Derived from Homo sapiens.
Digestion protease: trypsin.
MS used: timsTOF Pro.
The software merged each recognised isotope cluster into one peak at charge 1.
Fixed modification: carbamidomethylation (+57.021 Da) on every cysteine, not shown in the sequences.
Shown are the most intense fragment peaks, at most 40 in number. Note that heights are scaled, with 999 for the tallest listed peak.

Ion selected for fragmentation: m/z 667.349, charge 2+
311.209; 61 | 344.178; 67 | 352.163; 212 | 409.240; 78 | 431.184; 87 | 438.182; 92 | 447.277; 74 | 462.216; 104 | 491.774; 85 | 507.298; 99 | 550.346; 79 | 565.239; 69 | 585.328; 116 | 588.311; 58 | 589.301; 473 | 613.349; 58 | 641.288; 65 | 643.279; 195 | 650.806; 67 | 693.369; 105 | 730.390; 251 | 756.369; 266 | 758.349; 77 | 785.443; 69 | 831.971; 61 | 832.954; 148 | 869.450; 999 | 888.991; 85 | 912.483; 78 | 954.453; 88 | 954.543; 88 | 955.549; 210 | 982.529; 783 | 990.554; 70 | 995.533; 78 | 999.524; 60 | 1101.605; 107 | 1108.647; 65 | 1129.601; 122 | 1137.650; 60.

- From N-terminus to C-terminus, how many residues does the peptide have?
  10 residues long.

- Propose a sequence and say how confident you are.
  RQDNEILIFW
Estimated confidence: 99%

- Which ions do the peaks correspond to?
  352.163 = y2; 643.279 = b5; 756.369 = b6; 869.450 = b7; 982.529 = b8; 491.774 = b8++; 1129.601 = b9; 954.543 = a8; 1101.605 = a9

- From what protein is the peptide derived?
  C-reactive protein (CRP, P02741), residues 76 to 85.

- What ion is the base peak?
  m/z: 869.450 | Ion: b7 | Description: the first 7 residues (RQDNEIL), charge 1+

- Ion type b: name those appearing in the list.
  b5, b6, b7, b8 and b9.